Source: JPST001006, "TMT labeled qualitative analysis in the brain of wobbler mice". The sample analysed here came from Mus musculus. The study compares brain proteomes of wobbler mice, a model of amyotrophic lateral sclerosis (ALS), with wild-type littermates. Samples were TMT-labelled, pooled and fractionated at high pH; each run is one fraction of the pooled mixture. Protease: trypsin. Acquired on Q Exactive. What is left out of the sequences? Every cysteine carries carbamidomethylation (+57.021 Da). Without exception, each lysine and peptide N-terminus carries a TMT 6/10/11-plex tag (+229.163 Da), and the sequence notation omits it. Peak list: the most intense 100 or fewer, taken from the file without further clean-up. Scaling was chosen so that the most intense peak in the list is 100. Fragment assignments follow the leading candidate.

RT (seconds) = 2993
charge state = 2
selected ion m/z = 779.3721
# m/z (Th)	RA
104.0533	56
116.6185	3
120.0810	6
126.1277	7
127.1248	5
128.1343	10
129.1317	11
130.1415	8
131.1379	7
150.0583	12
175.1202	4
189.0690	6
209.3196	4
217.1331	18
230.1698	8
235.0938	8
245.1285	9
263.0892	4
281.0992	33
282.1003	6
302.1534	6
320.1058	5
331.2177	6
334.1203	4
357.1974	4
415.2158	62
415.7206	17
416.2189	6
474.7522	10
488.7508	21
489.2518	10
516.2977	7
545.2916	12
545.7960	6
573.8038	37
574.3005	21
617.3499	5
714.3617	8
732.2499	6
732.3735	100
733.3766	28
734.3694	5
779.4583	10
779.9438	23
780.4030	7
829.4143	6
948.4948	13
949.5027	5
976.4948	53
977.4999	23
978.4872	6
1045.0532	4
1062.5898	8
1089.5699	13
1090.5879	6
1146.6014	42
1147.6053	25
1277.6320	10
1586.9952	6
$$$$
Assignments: y1 +M (150.0583); y2 +M (281.0992); b1 +T (331.2177); b3 +GQ (516.2977); b4 +T (617.3499); b5 +D (732.3735); b7 +PF (976.4948); b8 +L (1089.5699); b9 +G (1146.6014); b10 +M (1277.6320); y2-H2O (263.0892); b5-H2O (714.3617); a7 (948.4948); internal-GM (189.0690); internal-PF-CO (217.1331); internal-PF (245.1285); internal-LGM (302.1534); imm. M (104.0533); imm. F (120.0810); cleaved tag (230.1698); reporter (126.1277); reporter (127.1248); reporter (128.1343); reporter (129.1317); reporter (130.1415); reporter (131.1379); y2 13C (282.1003); b5 13C (733.3766); a7 13C (949.5027); b7 13C (977.4999); b9 13C (1147.6053)
Peptide: TGQTDPFLGMMM - 99%
Cleavages seen: 9 of 11
Measured neutral mass: 1556.730 Da
Termini: one end was not made by the enzyme